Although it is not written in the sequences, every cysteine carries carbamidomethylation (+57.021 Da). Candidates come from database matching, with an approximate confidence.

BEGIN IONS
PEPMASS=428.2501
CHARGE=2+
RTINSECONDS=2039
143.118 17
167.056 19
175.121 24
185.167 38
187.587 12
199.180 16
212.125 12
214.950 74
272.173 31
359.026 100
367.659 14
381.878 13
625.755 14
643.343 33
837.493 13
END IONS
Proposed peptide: VLEIEPR, 0.95
Calculated mass: 854.4862 Da
Error: -0.6 ppm
Matched intensity: 29%
Bond coverage: 3 of 6
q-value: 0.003
Organism: Mycobacterium tuberculosis
Neutral mass: 854.486 Da
Order taken from the database: V1-L2, E3-E5
Peak assignments: y1 175.121; a2 185.167; y2 272.173; y5 643.343

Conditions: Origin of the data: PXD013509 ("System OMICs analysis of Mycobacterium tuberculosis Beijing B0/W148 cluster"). Biological source: Mycobacterium tuberculosis. Cleaved with trypsin. MS used: Q Exactive.